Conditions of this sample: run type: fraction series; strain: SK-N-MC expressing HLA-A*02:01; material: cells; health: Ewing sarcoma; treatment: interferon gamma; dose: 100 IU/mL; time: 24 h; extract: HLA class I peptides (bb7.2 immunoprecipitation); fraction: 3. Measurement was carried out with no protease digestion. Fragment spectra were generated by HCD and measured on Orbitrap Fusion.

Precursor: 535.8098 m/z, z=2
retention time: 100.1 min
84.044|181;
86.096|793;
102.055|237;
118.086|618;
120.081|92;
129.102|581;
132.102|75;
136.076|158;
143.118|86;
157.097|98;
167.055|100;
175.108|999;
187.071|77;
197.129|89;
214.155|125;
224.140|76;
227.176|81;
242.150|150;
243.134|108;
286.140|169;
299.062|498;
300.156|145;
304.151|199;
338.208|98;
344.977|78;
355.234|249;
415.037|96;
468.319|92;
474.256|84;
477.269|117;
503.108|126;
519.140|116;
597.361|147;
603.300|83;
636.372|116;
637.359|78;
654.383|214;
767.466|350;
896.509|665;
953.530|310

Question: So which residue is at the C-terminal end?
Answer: Valine, written V.

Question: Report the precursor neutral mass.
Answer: That works out to 1069.605 Da: (m/z − 1.00728) × 2.

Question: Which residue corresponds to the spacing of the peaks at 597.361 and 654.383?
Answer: That is a gap of 57.022, so it matches glycine (G) (residue mass 57.021).

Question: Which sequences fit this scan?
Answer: QLLLEGLEGV (0.99)

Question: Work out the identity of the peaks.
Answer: {"175.108": "y2", "86.096": "Imm-L/I", "896.509": "b8", "118.086": "y1", "767.466": "b7", "953.530": "b9", "355.234": "b3", "102.055": "Imm-E", "654.383": "b6", "304.151": "y3", "84.044": "Imm-E-H2O", "286.140": "y3-H2O", "242.150": "b2", "597.361": "b5", "300.156": "int(LEG)", "214.155": "a2", "636.372": "b6-H2O", "243.134": "int(LE)", "157.097": "y2-H2O", "338.208": "b3-NH3", "468.319": "b4", "474.256": "y5", "603.300": "y6", "227.176": "int(LL)", "637.359": "b6-NH3", "187.071": "int(EG)", "224.140": "b2-H2O"}

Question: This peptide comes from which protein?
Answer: Gasdermin-D (GSDMD, P57764), residues 310 to 319.

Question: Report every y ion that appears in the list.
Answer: y1, y2, y3, y5 and y6.

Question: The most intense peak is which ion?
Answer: The signal at m/z 175.108 corresponds to y2, namely the last 2 residues (GV), charge 1+.

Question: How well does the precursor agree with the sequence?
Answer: Calculation gives m/z 535.8082, hence an error of +2.9 ppm.